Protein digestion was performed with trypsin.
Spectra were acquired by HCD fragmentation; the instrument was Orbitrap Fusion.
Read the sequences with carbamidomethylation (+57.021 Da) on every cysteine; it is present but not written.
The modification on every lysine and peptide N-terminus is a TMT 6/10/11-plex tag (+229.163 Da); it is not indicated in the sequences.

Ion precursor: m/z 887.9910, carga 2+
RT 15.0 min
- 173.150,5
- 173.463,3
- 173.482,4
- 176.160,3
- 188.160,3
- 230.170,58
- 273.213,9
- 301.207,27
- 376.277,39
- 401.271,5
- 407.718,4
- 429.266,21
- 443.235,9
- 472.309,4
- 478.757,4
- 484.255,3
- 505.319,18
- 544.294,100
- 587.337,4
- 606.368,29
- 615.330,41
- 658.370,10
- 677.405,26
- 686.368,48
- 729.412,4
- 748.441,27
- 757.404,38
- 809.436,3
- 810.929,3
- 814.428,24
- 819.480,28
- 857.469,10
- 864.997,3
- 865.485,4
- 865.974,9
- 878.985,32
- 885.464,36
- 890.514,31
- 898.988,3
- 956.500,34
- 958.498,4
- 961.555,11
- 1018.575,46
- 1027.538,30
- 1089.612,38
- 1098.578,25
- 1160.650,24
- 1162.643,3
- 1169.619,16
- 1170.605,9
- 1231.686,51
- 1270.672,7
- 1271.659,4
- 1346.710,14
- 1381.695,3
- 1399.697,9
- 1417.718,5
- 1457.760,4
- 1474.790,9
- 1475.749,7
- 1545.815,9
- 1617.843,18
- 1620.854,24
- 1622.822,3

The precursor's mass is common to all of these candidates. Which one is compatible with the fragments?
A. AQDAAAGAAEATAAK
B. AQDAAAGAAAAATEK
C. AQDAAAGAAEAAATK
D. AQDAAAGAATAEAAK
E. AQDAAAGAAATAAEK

B
Counting the matched b and y ions gives 20 for A, 27 for B, 20 for C, 20 for D and 24 for E.

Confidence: confident
Peak labels:
230.170,intact tag
273.213,a1
301.207,b1
376.277,y1
401.271,a2
429.266,b2
505.319,y2
544.294,b3
587.337,a4
606.368,y3
615.330,b4
658.370,a5
677.405,y4
686.368,b5
729.412,a6
748.441,y5
757.404,b6
814.428,b7
819.480,y6
857.469,a8
878.985,prec-H2O++
885.464,b8
890.514,y7
956.500,b9
961.555,y8
1018.575,y9
1027.538,b10
1089.612,y10
1098.578,b11
1160.650,y11
1169.619,b12
1231.686,y12
1270.672,b13
1346.710,y13
1381.695,b14-H2O
1399.697,b14